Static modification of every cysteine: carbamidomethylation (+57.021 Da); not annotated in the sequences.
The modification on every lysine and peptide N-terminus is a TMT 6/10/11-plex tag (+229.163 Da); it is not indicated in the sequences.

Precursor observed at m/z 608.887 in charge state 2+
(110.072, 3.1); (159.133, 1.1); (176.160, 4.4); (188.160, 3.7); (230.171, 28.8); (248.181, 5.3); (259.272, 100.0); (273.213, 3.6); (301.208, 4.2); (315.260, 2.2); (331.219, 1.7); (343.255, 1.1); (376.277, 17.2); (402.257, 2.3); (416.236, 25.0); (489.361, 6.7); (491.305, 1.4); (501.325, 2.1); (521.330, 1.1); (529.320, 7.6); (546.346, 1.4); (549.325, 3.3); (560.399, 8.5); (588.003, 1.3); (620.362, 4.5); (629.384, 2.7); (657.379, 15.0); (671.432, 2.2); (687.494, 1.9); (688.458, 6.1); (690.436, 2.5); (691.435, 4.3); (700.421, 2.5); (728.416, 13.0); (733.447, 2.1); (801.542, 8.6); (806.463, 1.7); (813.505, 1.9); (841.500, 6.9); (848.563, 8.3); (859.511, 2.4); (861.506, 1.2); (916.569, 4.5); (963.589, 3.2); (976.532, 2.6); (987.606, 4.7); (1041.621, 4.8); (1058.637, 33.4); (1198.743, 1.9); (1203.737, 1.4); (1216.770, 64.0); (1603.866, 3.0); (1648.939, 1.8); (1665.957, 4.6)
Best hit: ADIQALK, near certain
Theoretical neutral mass: 1215.7593 Da
Matched intensity: 51%
Source protein: 5-methyltetrahydropteroyltriglutamate--homocysteine methyltransferase (metE, P80877)
Location: 380-386
Taxon: Bacillus subtilis
Fragment assignments:
* 230.171 = tag ion
* 273.213 = a1+
* 301.208 = b1+
* 376.277 = y1+
* 416.236 = b2+
* 489.361 = y2+
* 501.325 = a3+
* 529.320 = b3+
* 560.399 = y3+
* 629.384 = a4+
* 657.379 = b4+
* 671.432 = y4-NH3+
* 688.458 = y4+
* 700.421 = a5+
* 728.416 = b5+
* 801.542 = y5+
* 813.505 = a6+
* 841.500 = b6+
* 916.569 = y6+
* 1216.770 = p+

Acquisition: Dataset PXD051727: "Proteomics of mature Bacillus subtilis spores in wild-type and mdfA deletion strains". The origin of the sample is Bacillus subtilis PY79. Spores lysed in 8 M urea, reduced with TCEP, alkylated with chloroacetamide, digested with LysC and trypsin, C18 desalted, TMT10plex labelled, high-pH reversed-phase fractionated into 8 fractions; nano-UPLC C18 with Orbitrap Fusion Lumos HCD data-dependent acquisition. Sample conditions: strain: PY79; material: mature spores; extract: high pH reversed-phase peptide fraction; fraction: 5. Peptides were generated by digestion with trypsin.